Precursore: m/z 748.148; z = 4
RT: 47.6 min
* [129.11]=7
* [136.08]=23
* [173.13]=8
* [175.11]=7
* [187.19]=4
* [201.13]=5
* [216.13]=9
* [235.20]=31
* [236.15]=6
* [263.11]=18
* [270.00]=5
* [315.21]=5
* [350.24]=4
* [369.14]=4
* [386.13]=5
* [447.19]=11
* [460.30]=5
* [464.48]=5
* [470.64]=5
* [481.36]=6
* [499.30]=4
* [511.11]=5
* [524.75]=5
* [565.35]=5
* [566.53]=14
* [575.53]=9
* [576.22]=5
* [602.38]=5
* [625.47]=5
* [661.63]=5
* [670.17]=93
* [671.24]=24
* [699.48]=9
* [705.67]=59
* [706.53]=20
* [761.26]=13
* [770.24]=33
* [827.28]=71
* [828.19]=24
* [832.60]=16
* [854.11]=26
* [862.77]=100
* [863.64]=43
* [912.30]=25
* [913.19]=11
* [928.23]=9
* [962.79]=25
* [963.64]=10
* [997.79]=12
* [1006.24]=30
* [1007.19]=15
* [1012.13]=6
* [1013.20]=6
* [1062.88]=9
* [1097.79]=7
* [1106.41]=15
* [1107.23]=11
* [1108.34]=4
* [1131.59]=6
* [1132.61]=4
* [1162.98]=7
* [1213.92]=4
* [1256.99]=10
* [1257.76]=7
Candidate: VYSQSTLSLSTVANEAPNNLGVKRPTSR [99%]
Calculated mass: 2988.5629 Da
Bond coverage: 15 of 27
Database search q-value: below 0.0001
From protein: Calmodulin-regulated spectrin-associated protein 3 (Camsap3, Q80VC9)
Position in protein: 1047-1074
Organism: Mus musculus
Order not fixed by the main ion series: V1-Y2, Q4-S5, P17-S27
Explained peaks: 862.77 [y16²⁺], 670.17 [y12²⁺], 827.28 [y15²⁺], 705.67 [y13²⁺], 770.24 [y14²⁺], 235.20 [a2], 1006.24 [y19²⁺], 912.30 [y17²⁺], 962.79 [y18²⁺], 136.08 [immonium Y], 263.11 [b2], 1106.41 [y21²⁺], 1256.99 [y24²⁺ or b24-H2O²⁺], 575.53 [y16³⁺], 1062.88 [y20²⁺], 1162.98 [y22²⁺], 175.11 [y1], 565.35 [b5], 350.24 [b3]

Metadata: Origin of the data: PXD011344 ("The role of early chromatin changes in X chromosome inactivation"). Material from Mus musculus was analysed. The sample: strain: TX1072 female embryonic stem cell line or derived clone; material: embryonic stem cell nuclear extract; extract: anti-FLAG immunoprecipitation, on-bead digest. Enzymatic digestion was performed using trypsin. Fragmentation was carried out by HCD, with Orbitrap Fusion as the instrument. Fragment m/z values are accurate only to about 0.5.